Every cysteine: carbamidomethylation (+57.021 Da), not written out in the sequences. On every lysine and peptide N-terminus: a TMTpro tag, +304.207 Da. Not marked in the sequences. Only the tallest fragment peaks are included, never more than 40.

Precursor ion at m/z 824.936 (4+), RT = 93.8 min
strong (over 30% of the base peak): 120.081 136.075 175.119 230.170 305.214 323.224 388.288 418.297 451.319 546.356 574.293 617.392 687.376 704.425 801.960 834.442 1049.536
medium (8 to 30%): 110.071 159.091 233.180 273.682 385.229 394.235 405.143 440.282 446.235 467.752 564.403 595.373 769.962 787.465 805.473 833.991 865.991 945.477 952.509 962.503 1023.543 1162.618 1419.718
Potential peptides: {"IQASTM[Oxidation]AFKQM[Oxidation]EQISQFLQAAER": 0.99}
Formula: C131[13C]14H236N34[15N]4O44S2 | Matched intensity: 67% | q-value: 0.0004 | Protein: Transgelin-2 (TAGLN2, P37802) | Neutral mass: 3295.715 Da | Residues the ladder does not order: F8-K9, E12-Q13, A20-E22
Ions assigned:
y_1: 175.119
y_4: 446.235
y_5: 574.293
y_6: 687.376
y_7: 834.442
y_8: 962.503
y_9: 1049.536
y_10: 1162.618
y_12: 1419.718
b_1: 418.297
b_2: 546.356
b_3: 617.392
b_4: 704.425
b_5: 805.473
b_6: 952.509
b_7: 1023.543
b_9²⁺: 801.960
b_10²⁺: 865.991
y_8-NH3: 945.477
b_5-H2O: 787.465
int. QM[Oxidation]E: 405.143
imm(F): 120.081
cleaved tag: 305.214

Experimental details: The biological source of the sample is Homo sapiens. Proteolysis: trypsin. Acquired on Orbitrap Exploris 480 with HCD.